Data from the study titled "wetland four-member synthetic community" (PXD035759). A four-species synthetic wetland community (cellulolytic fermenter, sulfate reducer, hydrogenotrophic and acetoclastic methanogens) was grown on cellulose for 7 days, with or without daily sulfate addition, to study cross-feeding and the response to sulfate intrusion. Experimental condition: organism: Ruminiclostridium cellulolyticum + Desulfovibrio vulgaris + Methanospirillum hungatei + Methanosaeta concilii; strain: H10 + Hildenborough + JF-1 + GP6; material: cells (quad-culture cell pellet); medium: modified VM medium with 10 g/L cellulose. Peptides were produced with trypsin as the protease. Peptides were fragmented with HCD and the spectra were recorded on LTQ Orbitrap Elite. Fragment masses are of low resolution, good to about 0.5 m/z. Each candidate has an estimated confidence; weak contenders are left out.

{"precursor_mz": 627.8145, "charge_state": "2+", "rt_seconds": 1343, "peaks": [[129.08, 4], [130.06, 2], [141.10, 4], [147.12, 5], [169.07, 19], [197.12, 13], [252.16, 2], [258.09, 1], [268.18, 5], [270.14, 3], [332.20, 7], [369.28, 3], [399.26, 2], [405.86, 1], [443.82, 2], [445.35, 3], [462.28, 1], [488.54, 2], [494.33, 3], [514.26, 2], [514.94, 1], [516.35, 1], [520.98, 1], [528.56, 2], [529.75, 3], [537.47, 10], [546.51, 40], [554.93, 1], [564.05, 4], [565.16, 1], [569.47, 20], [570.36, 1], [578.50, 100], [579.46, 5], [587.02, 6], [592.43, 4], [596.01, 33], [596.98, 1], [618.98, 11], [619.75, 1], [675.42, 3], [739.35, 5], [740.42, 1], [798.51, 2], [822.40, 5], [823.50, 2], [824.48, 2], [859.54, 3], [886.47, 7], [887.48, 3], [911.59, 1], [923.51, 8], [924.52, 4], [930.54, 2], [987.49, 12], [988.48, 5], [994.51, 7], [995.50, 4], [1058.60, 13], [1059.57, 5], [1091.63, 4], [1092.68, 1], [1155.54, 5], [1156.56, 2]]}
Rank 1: VPATFM[Oxidation]M[Oxidation]IGQK
Estimated probability: 99%
Molecular formula: C55H91N13O16S2; Theoretical neutral mass: 1253.6148 Da; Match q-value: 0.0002; Protein match: cellulase (Ccel_0286, B8I593); Taxon: Ruminiclostridium cellulolyticum; Observed mass: 1253.614 Da
Matched peaks: 129.08: y1-H2O; 147.12: y1; 169.07: a2; 197.12: b2; 268.18: b3; 332.20: y3; 369.28: b4; 443.82: y7++; 445.35: y4; 494.33: y8++; 529.75: y9++; 569.47: y10-H2O++; 578.50: y10++; 592.43: y5; 618.98: precursor-H2O++; 739.35: y6; 740.42: y6 iso1; 886.47: y7; 887.48: y7 iso1; 923.51: b8; 924.52: b8 iso1; 987.49: y8; 988.48: y8 iso1; 1058.60: y9; 1059.57: y9 iso1; 1091.63: b10-NH3; 1092.68: b10-NH3 iso1; 1155.54: y10; 1156.56: y10 iso1